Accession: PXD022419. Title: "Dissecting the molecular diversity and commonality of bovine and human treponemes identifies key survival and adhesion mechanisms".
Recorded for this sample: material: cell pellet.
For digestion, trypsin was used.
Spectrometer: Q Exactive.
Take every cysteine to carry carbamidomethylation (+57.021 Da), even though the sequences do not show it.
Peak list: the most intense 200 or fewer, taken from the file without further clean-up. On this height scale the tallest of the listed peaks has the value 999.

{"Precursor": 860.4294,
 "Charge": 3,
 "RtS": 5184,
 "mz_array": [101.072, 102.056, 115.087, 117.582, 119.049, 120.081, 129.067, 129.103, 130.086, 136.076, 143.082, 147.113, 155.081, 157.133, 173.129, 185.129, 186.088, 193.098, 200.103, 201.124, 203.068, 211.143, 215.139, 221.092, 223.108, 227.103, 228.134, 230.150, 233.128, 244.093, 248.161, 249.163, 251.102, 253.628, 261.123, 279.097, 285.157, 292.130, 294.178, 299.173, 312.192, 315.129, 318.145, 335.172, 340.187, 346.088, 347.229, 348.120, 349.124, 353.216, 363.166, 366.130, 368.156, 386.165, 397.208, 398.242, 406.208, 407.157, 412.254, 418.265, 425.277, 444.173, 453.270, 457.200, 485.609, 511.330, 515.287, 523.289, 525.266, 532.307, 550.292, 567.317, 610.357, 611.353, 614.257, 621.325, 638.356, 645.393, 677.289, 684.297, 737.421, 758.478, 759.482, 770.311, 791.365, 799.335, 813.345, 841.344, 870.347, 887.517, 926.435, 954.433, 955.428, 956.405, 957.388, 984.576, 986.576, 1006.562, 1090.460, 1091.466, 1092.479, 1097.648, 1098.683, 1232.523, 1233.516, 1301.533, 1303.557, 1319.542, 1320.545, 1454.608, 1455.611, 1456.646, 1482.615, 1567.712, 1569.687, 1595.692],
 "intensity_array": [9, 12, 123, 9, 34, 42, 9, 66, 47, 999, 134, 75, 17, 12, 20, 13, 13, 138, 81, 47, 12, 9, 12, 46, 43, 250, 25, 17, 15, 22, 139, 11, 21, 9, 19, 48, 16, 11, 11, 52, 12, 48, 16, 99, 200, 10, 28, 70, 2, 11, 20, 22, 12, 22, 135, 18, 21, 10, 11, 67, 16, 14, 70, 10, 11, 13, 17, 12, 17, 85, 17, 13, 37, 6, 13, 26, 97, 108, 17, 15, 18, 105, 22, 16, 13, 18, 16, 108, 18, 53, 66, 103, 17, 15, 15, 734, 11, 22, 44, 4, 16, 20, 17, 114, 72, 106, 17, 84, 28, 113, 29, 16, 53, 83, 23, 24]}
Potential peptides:
  AAGYADQAAIYDSYLPEILNAVTK, carrying a sodium ion in place of a proton (+21.982 Da) at an undetermined site: 0.90
Protein match: ABC transporter substrate-binding protein (HMPREF9195_00521, A0AA87NSU5)
Marked peaks:
136.08  Imm-Y
984.58  y9
227.10  int(PE)
340.19  int(LPE)
248.16  y2
193.10  int(GY-CO)
143.08  b2
115.09  a2
1232.52  b12
645.39  y6
841.34  b9
1301.53  b13-H2O
758.48  y7
954.43  b10
335.17  a4
532.31  y5
1319.54  b13
1567.71  a15
200.10  b3
147.11  y1
1233.52  b12 iso1
453.27  int(LPEI)
348.12  int(YDS-H2O)
418.27  y4
926.44  a10
129.10  y1-H2O
887.52  y8
1482.62  b14
299.17  int(LNA)
279.10  int(YD)
201.12  y4-NH3²⁺
130.09  y1-NH3
221.09  int(GY)
223.11  int(SY-CO)
1320.55  b13 iso1
347.23  y3
228.13  int(LN)
1595.69  b15
759.48  y7 iso1
366.13  int(YDS)
251.10  int(SY)
363.17  b4
1097.65  y10
398.24  int(LNAV)
955.43  b10 iso1
515.29  y5-NH3
230.15  y2-H2O
813.35  a9
285.16  int(NAV)
770.31  b8
186.09  int(NA)
567.32  int(PEILN)
185.13  int(AI)
203.07  int(DS)
157.13  int(AI-CO)
102.06  Imm-E
249.16  y2 iso1
412.25  int(ILNA)
292.13  int(AGY)
101.07  Imm-Q
211.14  int(LP)
129.07  int(AG)
349.12  int(YDS-H2O) iso1